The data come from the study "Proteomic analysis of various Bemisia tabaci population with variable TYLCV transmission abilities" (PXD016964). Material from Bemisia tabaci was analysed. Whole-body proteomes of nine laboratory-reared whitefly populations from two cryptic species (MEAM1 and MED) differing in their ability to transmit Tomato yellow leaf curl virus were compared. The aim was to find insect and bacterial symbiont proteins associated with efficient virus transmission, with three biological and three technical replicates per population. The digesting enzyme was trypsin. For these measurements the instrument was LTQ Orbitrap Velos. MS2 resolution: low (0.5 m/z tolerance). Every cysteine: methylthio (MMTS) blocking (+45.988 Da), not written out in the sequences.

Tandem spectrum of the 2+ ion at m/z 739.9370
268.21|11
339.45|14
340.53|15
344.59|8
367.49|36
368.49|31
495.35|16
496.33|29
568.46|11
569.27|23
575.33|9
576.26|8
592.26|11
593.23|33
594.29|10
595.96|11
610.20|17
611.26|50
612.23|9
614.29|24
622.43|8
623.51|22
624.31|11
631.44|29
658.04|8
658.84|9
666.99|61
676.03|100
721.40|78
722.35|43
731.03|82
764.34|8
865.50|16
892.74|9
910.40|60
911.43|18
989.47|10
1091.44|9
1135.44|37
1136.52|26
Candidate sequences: {"KSQPKPAKPEVAAK": "high"}
Chemical formula: C66H115N19O19
Calculated monoisotopic mass: 1477.8617 Da
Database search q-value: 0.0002
Taxon: Bemisia tabaci
Neutral mass: 1477.859 Da
Order taken from the database: S2-Q3, P4-K5, P6-K8, P9-E10, A13-K14
Ions assigned: y6 = 614.29, y9 = 910.40, y11 = 1135.44, y11²⁺ = 568.46, y13²⁺ = 676.03, b5 = 569.27, b8 = 865.50, b10 = 1091.44, b11²⁺ = 595.96, b12²⁺ = 631.44, y12-H2O²⁺ = 623.51, b13-H2O²⁺ = 658.04, b13²⁺ or y13-H2O²⁺ = 666.99, prec-H2O²⁺ = 731.03, y9 13C = 911.43, y11 13C = 1136.52